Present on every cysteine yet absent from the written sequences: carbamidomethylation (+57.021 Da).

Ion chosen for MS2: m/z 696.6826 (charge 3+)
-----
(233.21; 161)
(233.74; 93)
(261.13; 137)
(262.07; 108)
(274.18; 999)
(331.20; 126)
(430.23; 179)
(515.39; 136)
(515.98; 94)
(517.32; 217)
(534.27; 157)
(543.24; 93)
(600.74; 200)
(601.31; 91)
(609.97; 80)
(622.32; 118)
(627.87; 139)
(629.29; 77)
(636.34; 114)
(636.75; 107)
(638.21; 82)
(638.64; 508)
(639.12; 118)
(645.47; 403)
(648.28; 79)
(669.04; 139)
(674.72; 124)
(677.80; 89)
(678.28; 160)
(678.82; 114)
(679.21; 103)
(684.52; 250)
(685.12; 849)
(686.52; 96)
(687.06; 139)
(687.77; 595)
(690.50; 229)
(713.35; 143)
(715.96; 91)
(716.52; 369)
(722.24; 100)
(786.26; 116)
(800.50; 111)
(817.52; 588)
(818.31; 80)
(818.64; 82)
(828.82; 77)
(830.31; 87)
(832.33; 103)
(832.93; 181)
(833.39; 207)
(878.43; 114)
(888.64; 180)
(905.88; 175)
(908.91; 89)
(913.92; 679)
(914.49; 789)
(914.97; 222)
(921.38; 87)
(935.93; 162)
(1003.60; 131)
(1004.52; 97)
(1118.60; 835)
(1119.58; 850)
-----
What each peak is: 331.20: y3; 430.23: y4; 517.32: y5; 645.47: y6; 716.52: y7; 817.52: y8; 888.64: y9; 1003.60: y10; 1118.60: y11; 515.39: b4; 543.24: b10++; 600.74: b11++; 687.06: b13++; 722.24: b14++; 786.26: b15++; 830.31: b16++; 935.93: b18++; 800.50: b7 or y8-NH3; 1004.52: y10 isotope
Potential peptides:
#1 QKEEGLDGLDDATAQSVLAK - 99%
PTMs: none
Monoisotopic mass: 2087.0382 Da
Precursor mass error: -5.9 ppm
Share of listed intensity explained: 30%
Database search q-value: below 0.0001
Protein's organism: Prymnesium parvum
Precursor neutral mass: 2087.026 Da
Order taken from the database: Q1-E4, G5-L9, A19-K20

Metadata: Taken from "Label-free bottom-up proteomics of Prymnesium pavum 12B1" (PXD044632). Source organism: Prymnesium parvum. Recorded for this sample: strain: 12B1; material: lyophilized cell pellet; extract: tryptic peptides (urea/SDS lysate). Enzyme used for proteolysis: trypsin. How were the spectra acquired? On Orbitrap Fusion, using CID. Expect fragment mass errors of up to 0.5 m/z.